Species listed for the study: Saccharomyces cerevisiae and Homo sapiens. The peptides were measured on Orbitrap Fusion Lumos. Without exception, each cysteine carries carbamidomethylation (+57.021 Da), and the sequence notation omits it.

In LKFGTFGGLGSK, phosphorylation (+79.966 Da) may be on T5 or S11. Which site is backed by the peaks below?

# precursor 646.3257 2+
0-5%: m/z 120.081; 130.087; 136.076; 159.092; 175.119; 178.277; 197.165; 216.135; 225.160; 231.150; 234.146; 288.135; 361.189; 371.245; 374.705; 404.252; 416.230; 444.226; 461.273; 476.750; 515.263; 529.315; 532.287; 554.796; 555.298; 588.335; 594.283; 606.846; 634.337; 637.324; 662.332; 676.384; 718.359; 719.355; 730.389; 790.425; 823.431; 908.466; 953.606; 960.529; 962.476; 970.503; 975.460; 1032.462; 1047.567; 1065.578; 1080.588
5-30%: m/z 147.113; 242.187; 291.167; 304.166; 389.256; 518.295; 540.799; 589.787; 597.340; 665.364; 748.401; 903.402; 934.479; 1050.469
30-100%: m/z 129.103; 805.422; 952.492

T5 fits y3 at 291.167, y6 at 518.295 and y7 at 665.364; the alternative, S11, fails to. Site: T5. Peptide: LKFGT[Phospho]FGGLGSK.

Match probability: 99%
Peak labels: y1 +K (147.113), y2 +S (234.146), y3 +G (291.167), y4 +L (404.252), y5 +G (461.273), y6 +G (518.295), y7 +F (665.364), y9 +GT[Phospho] (903.402), y10 +F (1050.469), y11(2+) +K (589.787), b2 +LK (242.187), b3 +F (389.256), y1-18 (129.103), y1-17 (130.087), y2-18 (216.135), y8-98 (748.401), y8-98(2+) (374.705), y9-98 (805.422), y10-98 (952.492), y10-18 (1032.462), y10-98(2+) (476.750), y11-98 (1080.588), y11-98(2+) (540.799), b2-17 (225.160), b3-18 (371.245), b5-98 (529.315), b6-98 (676.384), b8-98 (790.425), b10-98 (960.529), b11-98 (1047.567), parent-98(2+) (597.340), parent-18(2+) (637.324), immonium F (120.081)